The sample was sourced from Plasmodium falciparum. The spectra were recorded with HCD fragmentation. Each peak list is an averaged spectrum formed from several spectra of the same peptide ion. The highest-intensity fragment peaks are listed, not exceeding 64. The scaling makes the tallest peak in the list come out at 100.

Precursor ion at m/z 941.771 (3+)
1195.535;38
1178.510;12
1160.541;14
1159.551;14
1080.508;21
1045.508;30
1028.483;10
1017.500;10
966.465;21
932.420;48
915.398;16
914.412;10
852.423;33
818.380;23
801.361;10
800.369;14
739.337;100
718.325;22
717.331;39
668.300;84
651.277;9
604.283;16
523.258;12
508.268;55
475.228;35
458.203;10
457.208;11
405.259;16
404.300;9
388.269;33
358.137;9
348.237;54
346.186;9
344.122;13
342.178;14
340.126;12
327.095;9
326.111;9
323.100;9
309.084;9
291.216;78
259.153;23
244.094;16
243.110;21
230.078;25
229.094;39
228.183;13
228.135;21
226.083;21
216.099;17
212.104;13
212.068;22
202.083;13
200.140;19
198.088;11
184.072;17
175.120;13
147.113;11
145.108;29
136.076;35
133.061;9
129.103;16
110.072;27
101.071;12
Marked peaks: y1 +K(+144.10) = 291.216; y2 +G = 348.237; y3 +C(+57.02) = 508.268; y4 +C(+57.02) = 668.300; y5 +A = 739.337; y6 +L = 852.423; y7 +N = 966.465; y8 +N = 1080.508; y9 +D = 1195.535; b1 +(+144.10)-N = 259.153; b2 +S = 346.186; b3 +E = 475.228; b5 +QN = 717.331; b6 +T = 818.380; b7 +N = 932.420; b8 +L = 1045.508; b9 +N = 1159.551; y4-NH3 = 651.277; y9-NH3 = 1178.510; b3-NH3 = 458.203; b6-H2O = 800.369; b7-H2O = 914.412; b7-NH3 = 915.398; b8-NH3 = 1028.483; a8 = 1017.500; int NT-H2O = 198.088; int NL-CO = 200.140; int DN-CO = 202.083; int NT = 216.099; int NL = 228.135; int NN = 229.094; int DN = 230.078; int QN = 243.110; int NLN = 342.178; int DNN = 344.122; int NNID = 457.208; imm Q = 101.071; whole tag = 145.108; b5 isotope = 718.325; b6-H2O isotope = 801.361; b9 isotope = 1160.541
Likeliest peptide: (+144.10)-NSEQNTNLNQNNIDNNLAC(+57.02)C(+57.02)GK(+144.10) [0.99]
Mods: an iTRAQ 4-plex tag on the N-terminus, carbamidomethylation on C19, carbamidomethylation on C20 and an iTRAQ 4-plex tag on K22; Elemental formula: C105[13C]6H183N37[15N]2O43S2; Intensity explained: 75%; Residues the ladder does not order: Q4-N5, Q10-I13